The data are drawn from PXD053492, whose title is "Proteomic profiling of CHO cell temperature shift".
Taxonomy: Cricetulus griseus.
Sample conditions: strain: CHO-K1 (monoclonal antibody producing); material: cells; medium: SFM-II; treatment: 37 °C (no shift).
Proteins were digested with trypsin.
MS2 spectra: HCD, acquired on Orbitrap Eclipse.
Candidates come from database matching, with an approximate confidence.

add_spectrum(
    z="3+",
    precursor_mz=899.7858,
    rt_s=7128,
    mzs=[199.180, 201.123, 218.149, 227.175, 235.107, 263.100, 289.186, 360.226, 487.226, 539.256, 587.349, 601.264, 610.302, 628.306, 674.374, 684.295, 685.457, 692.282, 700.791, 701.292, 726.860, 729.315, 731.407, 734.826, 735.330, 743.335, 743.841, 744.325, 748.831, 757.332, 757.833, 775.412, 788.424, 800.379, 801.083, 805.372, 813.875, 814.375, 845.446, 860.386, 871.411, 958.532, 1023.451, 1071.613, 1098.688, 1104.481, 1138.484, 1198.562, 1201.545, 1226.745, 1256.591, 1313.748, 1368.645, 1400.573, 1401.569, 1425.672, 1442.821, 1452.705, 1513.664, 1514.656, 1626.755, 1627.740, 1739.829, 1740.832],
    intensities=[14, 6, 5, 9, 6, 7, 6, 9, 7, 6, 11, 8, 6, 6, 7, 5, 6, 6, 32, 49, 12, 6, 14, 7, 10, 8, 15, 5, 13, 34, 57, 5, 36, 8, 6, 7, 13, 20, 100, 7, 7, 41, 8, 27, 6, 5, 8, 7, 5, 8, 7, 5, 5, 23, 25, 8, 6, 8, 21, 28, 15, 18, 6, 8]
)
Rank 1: GSEGRPEFYDFDLIIIGGGSGGLAAAK (0.99)
Chemical formula: C121H185N31O39; Precursor error: -3.3 ppm; Intensity explained: 74%; Backbone bonds with an ion: 16 of 26; Cleavage: one end was not made by the enzyme
Fragment assignments: 845.446 [y_11], 757.833 [b_13++ isotope], 701.292 [b_12++ isotope], 958.532 [y_12], 788.424 [y_10], 757.332 [b_13++], 700.791 [b_12++], 1514.656 [b_13 isotope], 1071.613 [y_13], 1401.569 [b_12 isotope], 1400.573 [b_12], 1513.664 [b_13], 814.375 [b_14++ isotope], 1626.755 [b_14], 199.180 [internal LI-CO], 731.407 [y_9], 813.875 [b_14++], 587.349 [y_7], 227.175 [internal LI], 360.226 [y_4], 1138.484 [b_10], 1740.832 [b_15 isotope], 1023.451 [b_9], 860.386 [b_8], 674.374 [y_8], 487.226 [b_5], 263.100 [internal DF], 1739.829 [b_15], 289.186 [y_3], 201.123 [y_2-NH3], 235.107 [internal DF-CO], 692.282 [b_12-NH3++], 218.149 [y_2]